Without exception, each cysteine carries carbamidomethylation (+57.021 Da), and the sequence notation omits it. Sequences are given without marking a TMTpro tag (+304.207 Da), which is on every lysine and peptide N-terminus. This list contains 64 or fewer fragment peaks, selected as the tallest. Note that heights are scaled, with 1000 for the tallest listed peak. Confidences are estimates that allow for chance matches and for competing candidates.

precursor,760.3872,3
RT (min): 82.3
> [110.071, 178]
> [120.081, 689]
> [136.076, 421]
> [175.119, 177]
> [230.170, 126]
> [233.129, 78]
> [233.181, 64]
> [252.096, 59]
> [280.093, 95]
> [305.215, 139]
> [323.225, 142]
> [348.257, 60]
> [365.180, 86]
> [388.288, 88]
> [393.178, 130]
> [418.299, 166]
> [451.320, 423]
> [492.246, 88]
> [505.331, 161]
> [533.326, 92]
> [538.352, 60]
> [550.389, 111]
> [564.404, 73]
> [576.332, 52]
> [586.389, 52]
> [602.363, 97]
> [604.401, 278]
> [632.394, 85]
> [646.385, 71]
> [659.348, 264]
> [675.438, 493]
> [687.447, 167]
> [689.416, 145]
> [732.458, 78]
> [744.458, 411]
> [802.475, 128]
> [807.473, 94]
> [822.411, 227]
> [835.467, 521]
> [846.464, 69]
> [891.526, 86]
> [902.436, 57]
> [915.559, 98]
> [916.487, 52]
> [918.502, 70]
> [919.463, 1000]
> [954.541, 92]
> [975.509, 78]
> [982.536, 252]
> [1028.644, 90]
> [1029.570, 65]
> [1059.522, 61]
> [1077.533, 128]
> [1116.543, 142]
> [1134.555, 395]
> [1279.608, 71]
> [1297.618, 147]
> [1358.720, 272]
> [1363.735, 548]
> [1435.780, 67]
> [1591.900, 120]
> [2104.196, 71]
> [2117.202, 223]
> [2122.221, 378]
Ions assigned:
mz,ion
175.119,y1
659.348,y6
822.411,y7
919.463,y8
1077.533,y10
1134.555,y11
1297.618,y12
418.299,b1
505.331,b2
604.401,b3
675.438,b4
835.467,b5
982.536,b6
902.436,y8-NH3
1059.522,y10-H2O
1116.543,y11-H2O
1279.608,y12-H2O
586.389,b3-H2O
807.473,a5
954.541,a6
120.081,Imm-F
136.076,Imm-Y
305.215,tag ion
Likeliest peptide: LSVACFYGGTPYGGQIER (prob. 0.99)
Elemental formula: C96[13C]7H156N24[15N]2O30S; Theoretical neutral mass: 2278.1377 Da; Bonds covered: 12 of 17; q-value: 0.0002

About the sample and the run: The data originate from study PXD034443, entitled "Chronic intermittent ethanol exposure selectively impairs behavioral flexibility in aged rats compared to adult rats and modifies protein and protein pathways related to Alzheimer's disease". This sample is of Rattus norvegicus origin. The sample: material: hippocampus; time: young adult (8 weeks old at start); tmt mix: ethanol gavage and water gavage rats; fraction: 12. Proteolysis was carried out with trypsin. The instrument used was Q Exactive HF.